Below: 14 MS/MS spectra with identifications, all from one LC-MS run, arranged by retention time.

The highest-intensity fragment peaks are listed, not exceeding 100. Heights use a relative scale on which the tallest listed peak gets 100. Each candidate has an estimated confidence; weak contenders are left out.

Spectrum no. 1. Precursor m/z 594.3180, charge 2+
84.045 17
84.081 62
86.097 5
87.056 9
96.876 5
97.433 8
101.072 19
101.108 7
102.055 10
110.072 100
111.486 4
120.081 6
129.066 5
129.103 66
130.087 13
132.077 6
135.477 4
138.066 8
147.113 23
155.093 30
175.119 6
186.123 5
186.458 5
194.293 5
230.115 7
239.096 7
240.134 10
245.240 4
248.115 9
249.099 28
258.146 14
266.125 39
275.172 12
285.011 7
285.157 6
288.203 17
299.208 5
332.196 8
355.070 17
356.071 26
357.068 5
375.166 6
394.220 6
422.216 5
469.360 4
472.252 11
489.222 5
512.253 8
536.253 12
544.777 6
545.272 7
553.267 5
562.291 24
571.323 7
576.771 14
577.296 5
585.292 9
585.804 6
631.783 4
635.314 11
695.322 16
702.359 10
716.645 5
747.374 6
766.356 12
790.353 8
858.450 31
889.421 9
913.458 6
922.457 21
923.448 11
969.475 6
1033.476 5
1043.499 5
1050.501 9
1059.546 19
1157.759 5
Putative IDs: {"KGIVEQEEQK": 0.90}
Protein's organism: Mus musculus; Neutral mass: 1186.621 Da; Order not fixed by the main ion series: E5-E8
Peak labels: {"y_1-H2O": 129.103, "imm(K-NH3)": 84.081, "y_1": 147.113, "y_9": 1059.546, "imm(Q)": 101.072, "imm(E-H2O)": 84.045, "y_2-NH3": 258.146, "y_1-NH3": 130.087, "y_2": 275.172, "imm(E)": 102.055, "y_7": 889.421, "b_9-H2O++": 512.253, "y_6": 790.353, "a_1": 101.108, "b_8": 913.458, "parent-NH3++": 585.804, "b_3": 299.208, "imm(L/I)": 86.097, "b_2": 186.123}

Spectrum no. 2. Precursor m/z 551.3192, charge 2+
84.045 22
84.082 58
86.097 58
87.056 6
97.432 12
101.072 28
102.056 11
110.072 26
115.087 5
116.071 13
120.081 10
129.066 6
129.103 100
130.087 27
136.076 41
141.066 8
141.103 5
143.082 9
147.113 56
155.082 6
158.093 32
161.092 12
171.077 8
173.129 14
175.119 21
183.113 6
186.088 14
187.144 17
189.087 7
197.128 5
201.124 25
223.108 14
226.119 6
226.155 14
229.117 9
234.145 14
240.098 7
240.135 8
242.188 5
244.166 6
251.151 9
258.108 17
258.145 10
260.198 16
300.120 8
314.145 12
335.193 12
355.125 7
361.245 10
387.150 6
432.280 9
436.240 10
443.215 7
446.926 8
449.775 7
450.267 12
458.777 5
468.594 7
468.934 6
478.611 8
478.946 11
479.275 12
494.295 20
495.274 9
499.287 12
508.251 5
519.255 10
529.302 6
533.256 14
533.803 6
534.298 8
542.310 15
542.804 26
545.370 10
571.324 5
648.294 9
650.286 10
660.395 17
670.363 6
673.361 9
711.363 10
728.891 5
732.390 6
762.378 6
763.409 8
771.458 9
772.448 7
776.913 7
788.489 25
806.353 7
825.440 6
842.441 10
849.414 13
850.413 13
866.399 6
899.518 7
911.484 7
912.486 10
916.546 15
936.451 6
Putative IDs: {"NAQKDIATLK": 0.99}
Protein's organism: Mus musculus; Neutral mass: 1100.624 Da; Order not fixed by the main ion series: none
Peak labels: {"y_1-H2O": 129.103, "imm(K-NH3)": 84.082, "imm(L/I)": 86.097, "y_1": 147.113, "a_2": 158.093, "imm(Q)": 101.072, "y_1-NH3": 130.087, "parent-NH3++": 542.804, "y_7": 788.489, "imm(Q-NH3)": 84.045, "y_9++": 494.295, "y_6": 660.395, "y_2": 260.198, "parent-H2O++": 542.310, "y_8": 916.546, "b_2": 186.088, "b_3": 314.145, "y_8-NH3++": 450.267, "b_8": 842.441, "y_3": 361.245, "y_5": 545.370, "y_4": 432.280, "y_7-NH3": 771.458, "y_8-H2O++": 449.775, "y_8-NH3": 899.518, "a_1": 87.056, "b_6": 670.363, "y_2-H2O": 242.188, "y_8++": 458.777}

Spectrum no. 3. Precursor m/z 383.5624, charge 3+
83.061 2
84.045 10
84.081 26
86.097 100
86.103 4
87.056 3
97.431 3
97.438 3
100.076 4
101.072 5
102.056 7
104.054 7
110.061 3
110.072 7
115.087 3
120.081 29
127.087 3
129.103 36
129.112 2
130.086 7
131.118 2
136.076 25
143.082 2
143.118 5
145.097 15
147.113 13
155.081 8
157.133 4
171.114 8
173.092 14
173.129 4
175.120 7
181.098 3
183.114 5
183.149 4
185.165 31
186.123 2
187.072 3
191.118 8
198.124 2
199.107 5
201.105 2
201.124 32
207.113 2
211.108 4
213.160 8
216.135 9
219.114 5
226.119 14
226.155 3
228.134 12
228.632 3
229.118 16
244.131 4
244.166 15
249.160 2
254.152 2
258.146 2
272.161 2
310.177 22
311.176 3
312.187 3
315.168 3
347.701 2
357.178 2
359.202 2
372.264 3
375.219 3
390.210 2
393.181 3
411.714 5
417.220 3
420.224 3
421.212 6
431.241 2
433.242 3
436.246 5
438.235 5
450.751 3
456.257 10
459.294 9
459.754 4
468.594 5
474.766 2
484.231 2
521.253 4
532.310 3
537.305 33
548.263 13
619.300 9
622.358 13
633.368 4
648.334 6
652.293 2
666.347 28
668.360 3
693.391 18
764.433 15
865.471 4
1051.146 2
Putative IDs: {"IVATAAYSKPK": 0.99}
Protein's organism: Mus musculus; Neutral mass: 1147.665 Da; Order not fixed by the main ion series: I1-V2
Peak labels: {"imm(L/I)": 86.097, "y_1-H2O": 129.103, "a_2": 185.165, "imm(K-NH3)": 84.081, "imm(Y)": 136.076, "y_6": 693.391, "y_7": 764.433, "y_2": 244.166, "ATA-H2O internal": 226.119, "y_1": 147.113, "y_5": 622.358, "y_4": 459.294, "b_2": 213.160, "y_1-NH3": 130.086, "y_8": 865.471, "y_9-H2O++": 459.754, "ATA internal": 244.131, "y_8++": 433.242, "ATAA internal": 315.168, "y_2-H2O": 226.155, "AAYS internal": 393.181, "y_3": 372.264, "VAT-H2O internal": 254.152, "VAT internal": 272.161}

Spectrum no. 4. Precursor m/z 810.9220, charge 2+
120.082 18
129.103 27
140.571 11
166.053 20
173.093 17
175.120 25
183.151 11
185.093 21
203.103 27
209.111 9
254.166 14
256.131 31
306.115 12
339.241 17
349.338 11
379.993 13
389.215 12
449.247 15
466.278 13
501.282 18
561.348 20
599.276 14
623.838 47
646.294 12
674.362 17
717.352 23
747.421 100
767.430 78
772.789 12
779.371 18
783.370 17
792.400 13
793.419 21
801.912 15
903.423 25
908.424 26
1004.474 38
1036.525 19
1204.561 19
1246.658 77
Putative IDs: {"TTATPLKDNTQQFR": 0.90}
Protein's organism: Mus musculus; Neutral mass: 1619.829 Da; Order not fixed by the main ion series: P5-L6, D8-F13
Peak labels: {"y_10": 1246.658, "y_10++": 623.838, "b_3-H2O": 256.131, "b_2": 203.103, "y_7": 908.424, "y_1": 175.120, "b_2-H2O": 185.093, "y_8": 1036.525, "imm(F)": 120.082, "y_11++": 674.362, "PLK internal": 339.241, "parent-H2O++": 801.912}

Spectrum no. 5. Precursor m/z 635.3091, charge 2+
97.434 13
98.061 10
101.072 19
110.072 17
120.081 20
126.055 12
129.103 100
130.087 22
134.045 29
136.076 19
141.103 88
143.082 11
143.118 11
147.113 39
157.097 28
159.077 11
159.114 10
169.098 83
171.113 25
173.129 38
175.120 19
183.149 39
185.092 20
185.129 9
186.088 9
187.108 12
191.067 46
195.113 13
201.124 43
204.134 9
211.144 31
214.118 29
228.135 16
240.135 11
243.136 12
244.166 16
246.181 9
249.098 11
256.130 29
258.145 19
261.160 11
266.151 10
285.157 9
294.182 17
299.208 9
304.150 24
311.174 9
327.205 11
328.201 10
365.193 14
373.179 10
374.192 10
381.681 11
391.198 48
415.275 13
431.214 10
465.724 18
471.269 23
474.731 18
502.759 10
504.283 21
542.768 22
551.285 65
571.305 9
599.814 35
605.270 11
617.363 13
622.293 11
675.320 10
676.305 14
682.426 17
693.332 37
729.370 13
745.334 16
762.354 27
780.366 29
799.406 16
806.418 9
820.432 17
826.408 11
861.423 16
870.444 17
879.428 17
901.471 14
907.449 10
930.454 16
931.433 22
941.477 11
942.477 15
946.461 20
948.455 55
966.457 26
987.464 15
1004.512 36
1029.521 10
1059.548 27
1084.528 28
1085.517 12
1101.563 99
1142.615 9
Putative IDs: {"QHVQEASVSLGD": 0.99}
Protein's organism: Mus musculus; Neutral mass: 1268.604 Da; Order not fixed by the main ion series: Q1-V3, Q4-E5
Peak labels: {"b_9-H2O": 948.455, "y_2": 191.067, "b_6": 693.332, "y_1": 134.045, "b_7": 780.366, "b_7-H2O": 762.354, "b_9": 966.457, "y_3": 304.150, "ASV internal": 258.145, "a_1": 101.072, "b_9-H2O++": 474.731, "imm(H)": 110.072, "b_8": 879.428, "b_8-H2O": 861.423, "y_10-NH3": 987.464, "b_3": 365.193, "b_6-NH3": 676.305, "b_7-H2O++": 381.681, "ASV-H2O internal": 240.135, "b_5": 622.293, "b_2-NH3": 249.098, "b_5-NH3": 605.270, "b_8-H2O++": 431.214, "b_6-H2O": 675.320}

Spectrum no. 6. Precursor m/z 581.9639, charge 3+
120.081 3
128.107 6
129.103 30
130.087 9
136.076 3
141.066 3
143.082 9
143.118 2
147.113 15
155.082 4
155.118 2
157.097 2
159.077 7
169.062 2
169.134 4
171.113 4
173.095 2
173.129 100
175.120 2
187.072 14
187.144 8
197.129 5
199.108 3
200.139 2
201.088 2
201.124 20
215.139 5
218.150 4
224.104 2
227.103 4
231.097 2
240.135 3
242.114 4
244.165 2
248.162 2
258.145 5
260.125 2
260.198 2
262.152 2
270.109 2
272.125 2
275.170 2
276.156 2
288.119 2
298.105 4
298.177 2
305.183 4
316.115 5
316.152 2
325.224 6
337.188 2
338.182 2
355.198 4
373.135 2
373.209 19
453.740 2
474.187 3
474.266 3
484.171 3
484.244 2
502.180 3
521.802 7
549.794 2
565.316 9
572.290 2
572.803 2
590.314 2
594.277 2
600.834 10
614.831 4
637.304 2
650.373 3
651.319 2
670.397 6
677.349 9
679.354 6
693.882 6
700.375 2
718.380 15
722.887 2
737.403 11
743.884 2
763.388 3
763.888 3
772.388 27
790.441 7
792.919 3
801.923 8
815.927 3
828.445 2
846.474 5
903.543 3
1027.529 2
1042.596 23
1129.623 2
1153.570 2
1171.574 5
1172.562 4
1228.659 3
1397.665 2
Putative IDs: {"TVGEEGEPVKPFTPEK": 0.90}
Protein's organism: Mus musculus; Neutral mass: 1742.870 Da; Order not fixed by the main ion series: T1-V2, G6-E7, P8-V9, P11-T13
Peak labels: {"a_2": 173.129, "y_1-H2O": 129.103, "y_14++": 772.388, "y_9": 1042.596, "b_2": 201.124, "y_3": 373.209, "y_1": 147.113, "y_6": 718.380, "GE internal": 187.072, "y_1-NH3": 130.087, "y_9++": 521.802, "GE-CO internal": 159.077, "PVKPFT internal": 670.397, "PVK internal": 325.224, "y_12++": 679.354, "GEE internal": 316.115, "b_3": 258.145, "PV internal": 197.129, "y_7": 846.474, "EP internal": 227.103, "PV-CO internal": 169.134, "TP-CO internal": 171.113, "y_11++": 614.831, "y_3-H2O": 355.198, "GEE-H2O internal": 298.105, "y_11": 1228.659, "b_3-H2O": 240.135, "y_14-H2O++ M+1": 763.888, "y_14-H2O++": 763.388, "TP internal": 199.108, "imm(F)": 120.081, "y_2": 276.156, "GE-H2O internal": 169.062, "GEEG internal": 373.135, "VG internal": 157.097, "y_6-H2O": 700.375}

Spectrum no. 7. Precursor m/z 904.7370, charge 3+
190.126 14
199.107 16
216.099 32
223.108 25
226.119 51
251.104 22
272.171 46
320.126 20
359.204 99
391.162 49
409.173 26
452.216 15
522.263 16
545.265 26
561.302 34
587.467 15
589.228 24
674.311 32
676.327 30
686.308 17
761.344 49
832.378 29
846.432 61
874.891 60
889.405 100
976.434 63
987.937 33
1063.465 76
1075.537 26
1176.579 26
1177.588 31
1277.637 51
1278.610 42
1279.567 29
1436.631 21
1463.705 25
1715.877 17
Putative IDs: {"SYSALSEPEPQSSASQSSGASEADSPR": 0.99}
Protein's organism: Mus musculus; Neutral mass: 2711.189 Da; Order not fixed by the main ion series: S1-Y2, S3-A4, S6-E7, P8-E9, P10-S12, S13-Q16, A23-D24, P26-R27
Peak labels: {"y_9": 889.405, "y_3": 359.204, "y_11": 1063.465, "y_10": 976.434, "y_18++": 874.891, "PQ internal": 226.119, "b_4-H2O": 391.162, "y_7": 761.344, "y_2": 272.171, "y_20++": 987.937, "y_6": 674.311, "QS internal": 216.099, "y_8": 832.378, "b_4": 409.173, "y_5": 545.265, "a_2": 223.108, "b_2": 251.104, "y_15": 1436.631, "b_3-H2O": 320.126, "b_5": 522.263, "PEPQ internal": 452.216}

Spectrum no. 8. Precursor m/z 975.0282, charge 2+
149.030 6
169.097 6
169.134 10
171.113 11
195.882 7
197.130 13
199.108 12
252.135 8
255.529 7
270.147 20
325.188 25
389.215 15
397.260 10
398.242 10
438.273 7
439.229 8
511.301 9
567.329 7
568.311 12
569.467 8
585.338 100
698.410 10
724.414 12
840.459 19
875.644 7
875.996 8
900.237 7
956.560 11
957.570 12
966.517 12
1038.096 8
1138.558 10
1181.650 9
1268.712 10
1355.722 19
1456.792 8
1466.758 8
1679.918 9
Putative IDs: {"TPAPVQSSSASVLNVNHIK": 0.90}
Protein's organism: Mus musculus; Neutral mass: 1948.042 Da; Order not fixed by the main ion series: T1-P2, P4-Q6, S9-L13, N14-V15, H17-K19
Peak labels: {"PVQ internal": 325.188, "b_3": 270.147, "y_13": 1355.722, "y_16++": 840.459, "y_6": 724.414, "parent-NH3++": 966.517, "b_2": 199.108, "a_2": 171.113, "y_12": 1268.712, "y_3": 397.260, "y_11": 1181.650, "y_4": 511.301, "y_16": 1679.918, "y_14-NH3": 1466.758, "b_3-H2O": 252.135}

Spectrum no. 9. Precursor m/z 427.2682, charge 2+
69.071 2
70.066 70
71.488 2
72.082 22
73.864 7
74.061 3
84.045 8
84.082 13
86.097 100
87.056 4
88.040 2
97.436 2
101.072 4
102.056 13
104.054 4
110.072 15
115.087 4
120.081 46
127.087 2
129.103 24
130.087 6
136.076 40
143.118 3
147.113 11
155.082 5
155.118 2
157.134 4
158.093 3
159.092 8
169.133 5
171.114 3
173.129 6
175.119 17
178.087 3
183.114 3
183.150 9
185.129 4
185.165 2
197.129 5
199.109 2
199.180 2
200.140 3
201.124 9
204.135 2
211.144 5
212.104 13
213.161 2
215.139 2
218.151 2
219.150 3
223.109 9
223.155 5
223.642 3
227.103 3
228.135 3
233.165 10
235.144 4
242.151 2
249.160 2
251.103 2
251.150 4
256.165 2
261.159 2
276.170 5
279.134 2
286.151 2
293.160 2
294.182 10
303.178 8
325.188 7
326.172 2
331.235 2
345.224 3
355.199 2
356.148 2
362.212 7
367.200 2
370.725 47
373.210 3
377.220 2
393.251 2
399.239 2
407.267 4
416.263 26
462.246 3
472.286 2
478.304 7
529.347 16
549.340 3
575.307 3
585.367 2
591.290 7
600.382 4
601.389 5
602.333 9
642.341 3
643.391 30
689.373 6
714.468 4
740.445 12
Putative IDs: {"LPNILQR": 0.99}
Protein's organism: Mus musculus; Neutral mass: 852.522 Da; Order not fixed by the main ion series: none
Peak labels: {"imm(L/I)": 86.097, "imm(P)": 70.066, "y_6++": 370.725, "y_5": 643.391, "y_3": 416.263, "y_1": 175.119, "y_4": 529.347, "PN internal": 212.104, "y_6": 740.445, "a_2": 183.150, "imm(Q-NH3)": 84.045, "y_2": 303.178, "y_6-NH3++": 362.212, "b_3": 325.188, "b_2": 211.144, "imm(N)": 87.056, "imm(Q)": 101.072, "y_1-NH3": 158.093, "NI-CO internal": 200.140, "NI internal": 228.135, "LQ internal": 242.151, "y_3-NH3": 399.239, "y_2-NH3": 286.151}
Likely co-fragmented peptide: FKTPEEAALFK, 3+, precursor 427.57. Ions: y_1 147.113, b_2 276.170, y_2 294.182, b_3 377.220, y_3 407.267, y_4 478.304, y_5 549.340

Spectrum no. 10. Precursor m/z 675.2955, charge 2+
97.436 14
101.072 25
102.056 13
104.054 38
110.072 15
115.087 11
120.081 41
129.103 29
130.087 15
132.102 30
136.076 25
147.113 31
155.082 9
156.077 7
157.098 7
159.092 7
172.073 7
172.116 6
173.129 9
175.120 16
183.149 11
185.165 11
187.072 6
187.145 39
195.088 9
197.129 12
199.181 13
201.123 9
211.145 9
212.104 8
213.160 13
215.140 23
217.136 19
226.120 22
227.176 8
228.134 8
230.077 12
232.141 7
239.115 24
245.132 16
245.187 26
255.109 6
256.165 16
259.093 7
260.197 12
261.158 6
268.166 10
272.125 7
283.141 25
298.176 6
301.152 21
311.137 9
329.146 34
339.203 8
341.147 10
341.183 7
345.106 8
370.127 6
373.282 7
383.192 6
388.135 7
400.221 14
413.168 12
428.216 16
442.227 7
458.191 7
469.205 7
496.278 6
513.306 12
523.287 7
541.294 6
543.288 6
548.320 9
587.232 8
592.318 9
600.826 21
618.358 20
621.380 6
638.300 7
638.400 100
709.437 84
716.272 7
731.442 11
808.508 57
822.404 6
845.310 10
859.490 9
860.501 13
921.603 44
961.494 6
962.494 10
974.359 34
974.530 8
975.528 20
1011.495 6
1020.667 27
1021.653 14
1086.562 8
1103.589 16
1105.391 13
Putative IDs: {"AAGEEEEEEMLI": 0.90}
Protein's organism: Mus musculus; Neutral mass: 1348.576 Da; Order not fixed by the main ion series: A1-E4
Peak labels: {"imm(M)": 104.054, "b_4": 329.146, "b_9": 974.359, "y_1": 132.102, "y_2": 245.187, "a_4": 301.152, "imm(E)": 102.056, "b_10": 1105.391, "a_2": 115.087, "b_8": 845.310, "b_4-H2O": 311.137, "b_6": 587.232, "y_2-H2O": 227.176, "b_5": 458.191, "b_7": 716.272}

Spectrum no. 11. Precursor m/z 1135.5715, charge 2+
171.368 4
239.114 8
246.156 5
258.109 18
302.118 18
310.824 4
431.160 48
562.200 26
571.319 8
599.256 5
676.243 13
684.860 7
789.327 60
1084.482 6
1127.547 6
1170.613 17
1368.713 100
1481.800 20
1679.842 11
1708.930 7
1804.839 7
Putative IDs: {"[Acetyl]-MQEMNLLPTPESPVTRQEK": 0.90}
Protein's organism: Mus musculus; Neutral mass: 2269.128 Da; Order not fixed by the main ion series: M1-Q2, P8-T9, P10-K19
Peak labels: {"y_12": 1368.713, "b_6": 789.327, "b_3": 431.160, "b_4": 562.200, "y_13": 1481.800, "QE internal": 258.109, "b_2": 302.118, "y_10": 1170.613, "b_5": 676.243, "y_15": 1708.930, "y_12++": 684.860}

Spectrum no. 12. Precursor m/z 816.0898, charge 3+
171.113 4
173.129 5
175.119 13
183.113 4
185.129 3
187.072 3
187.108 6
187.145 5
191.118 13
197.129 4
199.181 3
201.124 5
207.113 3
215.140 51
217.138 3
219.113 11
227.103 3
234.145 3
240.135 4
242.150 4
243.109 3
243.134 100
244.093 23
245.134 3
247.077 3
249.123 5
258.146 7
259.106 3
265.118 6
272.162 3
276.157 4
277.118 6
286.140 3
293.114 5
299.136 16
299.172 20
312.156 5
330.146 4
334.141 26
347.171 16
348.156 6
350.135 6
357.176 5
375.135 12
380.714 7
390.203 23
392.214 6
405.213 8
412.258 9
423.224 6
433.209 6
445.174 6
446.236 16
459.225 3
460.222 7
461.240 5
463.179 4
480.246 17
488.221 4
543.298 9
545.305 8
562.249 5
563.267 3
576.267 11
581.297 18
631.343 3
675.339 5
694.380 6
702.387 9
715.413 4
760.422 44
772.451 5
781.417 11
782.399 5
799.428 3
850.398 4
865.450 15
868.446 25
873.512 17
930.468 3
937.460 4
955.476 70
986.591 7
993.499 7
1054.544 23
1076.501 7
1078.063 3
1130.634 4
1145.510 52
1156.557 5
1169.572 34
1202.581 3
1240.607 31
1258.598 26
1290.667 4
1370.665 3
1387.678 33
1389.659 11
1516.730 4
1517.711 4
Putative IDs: {"AVQLMQQMANSNGSILPSALSASK": 0.90}
Protein's organism: Mus musculus; Neutral mass: 2445.248 Da; Order not fixed by the main ion series: A1-V2, A9-S11, G13-S14, P17-L20, S21-A22, S23-K24
Peak labels: {"y_8": 760.422, "b_3": 299.172, "y_9": 873.512, "b_7-H2O": 781.417, "b_4": 412.258, "b_5": 543.298, "y_8++": 380.714, "y_10": 986.591, "y_4": 392.214, "b_7-NH3": 782.399, "b_2": 171.113, "y_12": 1130.634, "y_2": 234.145, "b_11": 1202.581, "b_7": 799.428, "b_8": 930.468}

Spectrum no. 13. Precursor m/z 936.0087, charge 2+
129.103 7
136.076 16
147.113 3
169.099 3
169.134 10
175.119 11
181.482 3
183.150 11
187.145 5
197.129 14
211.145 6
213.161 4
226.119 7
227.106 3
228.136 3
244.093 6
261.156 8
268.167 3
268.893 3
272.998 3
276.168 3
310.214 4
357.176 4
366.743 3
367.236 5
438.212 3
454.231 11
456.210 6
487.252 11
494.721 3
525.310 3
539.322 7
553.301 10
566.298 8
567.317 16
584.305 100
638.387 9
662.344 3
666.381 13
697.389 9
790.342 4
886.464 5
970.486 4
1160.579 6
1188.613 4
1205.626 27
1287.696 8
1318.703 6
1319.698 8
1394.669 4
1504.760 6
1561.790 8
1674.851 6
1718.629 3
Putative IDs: {"VPLGGELPTYFLPPENK": 0.99}
Protein's organism: Mus musculus; Neutral mass: 1870.003 Da; Order not fixed by the main ion series: G5-E6, P8-F11, P14-E15
Peak labels: {"y_5": 584.305, "y_10": 1205.626, "imm(Y)": 136.076, "PLGGEL internal": 567.317, "b_2": 197.129, "b_7": 666.381, "PLGGE internal": 454.231, "y_4": 487.252, "PL-CO internal": 183.150, "a_2": 169.134, "b_6": 553.301, "y_6": 697.389, "a_7": 638.387, "y_2": 261.156, "b_12": 1287.696, "y_5-H2O": 566.298, "y_14": 1561.790, "y_11 M+1": 1319.698, "y_1-H2O": 129.103, "PL internal": 211.145, "y_13": 1504.760, "EN internal": 244.093, "y_11": 1318.703, "y_15": 1674.851, "b_4": 367.236, "y_16++": 886.464, "y_10-NH3": 1188.613, "b_3": 310.214, "LGGE internal": 357.176, "y_1": 147.113, "PLG internal": 268.167, "LGG internal": 228.136}

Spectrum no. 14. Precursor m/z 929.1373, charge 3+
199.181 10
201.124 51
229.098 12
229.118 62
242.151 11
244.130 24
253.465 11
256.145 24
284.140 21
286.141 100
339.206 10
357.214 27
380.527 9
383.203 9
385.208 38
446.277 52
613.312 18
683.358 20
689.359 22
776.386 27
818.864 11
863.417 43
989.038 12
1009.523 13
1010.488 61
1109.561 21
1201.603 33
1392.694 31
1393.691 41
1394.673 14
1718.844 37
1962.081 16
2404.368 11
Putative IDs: {"DLGVLDVAFHPTQPWVFSSGADGTIR": 0.90}
Protein's organism: Mus musculus; Neutral mass: 2784.390 Da; Order not fixed by the main ion series: D1-L2, L5-D6, V7-H10, P11-Q13, P14-W15, G20-D22, G23-R26
Peak labels: {"b_3": 286.141, "b_2": 229.118, "y_10": 1010.488, "y_4": 446.277, "a_2": 201.124, "y_9": 863.417, "b_13": 1393.691, "b_4": 385.208, "y_16": 1718.844, "y_13": 1392.694, "a_4": 357.214, "y_8": 776.386, "PW-CO internal": 256.145, "y_7": 689.359, "y_11": 1109.561, "PW internal": 284.140, "b_6": 613.312}

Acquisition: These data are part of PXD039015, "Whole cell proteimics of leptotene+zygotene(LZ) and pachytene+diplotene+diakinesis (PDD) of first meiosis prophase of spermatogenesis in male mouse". The sample analysed here came from Mus musculus. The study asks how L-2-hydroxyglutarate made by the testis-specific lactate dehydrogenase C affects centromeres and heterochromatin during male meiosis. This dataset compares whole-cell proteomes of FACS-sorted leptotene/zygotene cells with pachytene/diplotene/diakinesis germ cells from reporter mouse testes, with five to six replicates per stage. The proteins underwent trypsin digestion. Acquisition: HCD on Q Exactive Plus.